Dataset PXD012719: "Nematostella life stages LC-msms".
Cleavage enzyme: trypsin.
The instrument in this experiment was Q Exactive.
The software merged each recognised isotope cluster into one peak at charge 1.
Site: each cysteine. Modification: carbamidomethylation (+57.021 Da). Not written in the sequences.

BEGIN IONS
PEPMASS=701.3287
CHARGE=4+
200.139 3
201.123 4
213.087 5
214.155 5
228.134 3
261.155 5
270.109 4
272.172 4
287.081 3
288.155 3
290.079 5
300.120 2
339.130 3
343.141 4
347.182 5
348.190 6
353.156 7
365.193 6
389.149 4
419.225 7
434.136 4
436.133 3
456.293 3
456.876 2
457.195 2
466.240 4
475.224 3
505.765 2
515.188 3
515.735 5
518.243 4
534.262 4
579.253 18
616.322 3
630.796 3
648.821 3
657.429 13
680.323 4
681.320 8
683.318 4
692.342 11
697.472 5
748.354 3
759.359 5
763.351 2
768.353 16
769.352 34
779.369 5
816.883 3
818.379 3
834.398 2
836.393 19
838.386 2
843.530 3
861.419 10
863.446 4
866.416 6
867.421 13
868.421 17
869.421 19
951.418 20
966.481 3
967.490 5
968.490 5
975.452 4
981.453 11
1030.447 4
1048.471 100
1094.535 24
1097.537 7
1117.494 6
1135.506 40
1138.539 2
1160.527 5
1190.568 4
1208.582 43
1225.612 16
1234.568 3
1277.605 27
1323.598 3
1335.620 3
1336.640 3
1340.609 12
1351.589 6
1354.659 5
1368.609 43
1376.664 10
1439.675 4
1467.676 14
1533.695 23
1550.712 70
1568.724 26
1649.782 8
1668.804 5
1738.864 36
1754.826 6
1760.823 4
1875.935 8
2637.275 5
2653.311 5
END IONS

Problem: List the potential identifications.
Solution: TNHIGHTGYLNCVTVSPDGSLCASGGK
How sure: very high

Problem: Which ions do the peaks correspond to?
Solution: 200.139 LN-CO internal | 201.123 VT internal | 213.087 PD internal | 228.134 LN internal | 261.155 y3 | 270.109 PDG internal | 288.155 TVS internal | 300.120 SPD internal | 348.190 y4 | 353.156 b3 | 365.193 NHI internal | 419.225 y5 | 456.876 b12+++ | 466.240 b4 | 515.735 y11-H2O++ | 579.253 y6 | 692.342 y7 | 779.369 y8 | 834.398 b15++ | 836.393 y9 | 951.418 y10 | 975.452 b18-NH3++ | 981.453 b9 | 1048.471 y11 | 1094.535 b10 | 1117.494 y12-H2O | 1135.506 y12 | 1160.527 y23-NH3++ | 1190.568 b11-H2O | 1208.582 b11 | 1234.568 y13 | 1335.620 y14 | 1340.609 a12 | 1351.589 b12-NH3 | 1368.609 b12 | 1439.675 a13 | 1467.676 b13 | 1550.712 b14-H2O | 1568.724 b14 | 1649.782 b15-H2O | 1754.826 b16

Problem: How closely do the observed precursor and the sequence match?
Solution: Calc. m/z 701.3288, error -0.1 ppm.

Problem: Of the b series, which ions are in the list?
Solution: b3, b4, b9, b10, b11, b12, b13, b14, b15 and b16.

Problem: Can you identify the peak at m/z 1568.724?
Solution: mz=1568.724; ion=b14; description=the first 14 residues (TNHIGHTGYLNCVT), charge 1+